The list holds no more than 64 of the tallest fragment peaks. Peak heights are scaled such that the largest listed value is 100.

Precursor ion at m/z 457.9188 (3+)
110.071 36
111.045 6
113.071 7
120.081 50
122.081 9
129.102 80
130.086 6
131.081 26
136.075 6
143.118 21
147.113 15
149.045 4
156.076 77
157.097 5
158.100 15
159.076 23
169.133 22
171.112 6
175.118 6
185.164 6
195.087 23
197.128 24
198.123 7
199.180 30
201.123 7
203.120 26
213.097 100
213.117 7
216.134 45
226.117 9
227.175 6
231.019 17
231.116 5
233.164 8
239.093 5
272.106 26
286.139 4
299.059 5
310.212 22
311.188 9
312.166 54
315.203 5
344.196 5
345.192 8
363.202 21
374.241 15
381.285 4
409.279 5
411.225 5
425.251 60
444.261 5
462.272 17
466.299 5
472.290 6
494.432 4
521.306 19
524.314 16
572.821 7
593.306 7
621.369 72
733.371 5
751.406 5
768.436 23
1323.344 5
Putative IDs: {"GTMVSKFPVIVGH": 0.99}
Monoisotopic mass: 1370.7380 Da
Bond coverage: 8 of 12
Species: Homo sapiens
Precursor neutral mass: 1370.735 Da
Order not fixed by the main ion series: G1-T2, M3-K6
Identified fragments:
| m/z | ion |
|---|---|
| 110.071 | imm H |
| 120.081 | imm F |
| 129.102 | internal VG-CO |
| 131.081 | a2+ |
| 156.076 | y1+ |
| 157.097 | internal VG |
| 159.076 | b2+ |
| 169.133 | internal PV-CO |
| 195.087 | y2-H2O+ |
| 197.128 | internal PV |
| 198.123 | internal SK-H2O |
| 203.120 | internal MV-CO |
| 213.097 | y2+ |
| 216.134 | internal SK |
| 231.116 | internal MV |
| 272.106 | b3-H2O+ |
| 310.212 | internal PVI |
| 311.188 | y6++ |
| 312.166 | y3+ |
| 315.203 | internal VSK |
| 344.196 | internal FPV |
| 345.192 | internal SKF-H2O |
| 363.202 | internal SKF |
| 409.279 | internal PVIV |
| 425.251 | y4+ |
| 462.272 | internal VSKF |
| 466.299 | internal PVIVG |
| 472.290 | internal KFPV |
| 524.314 | y5+ |
| 621.369 | y6+ |
| 733.371 | b7-H2O+ |
| 768.436 | y7+ |

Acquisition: Taxonomy: Homo sapiens. The technique used to fragment the peptides was HCD.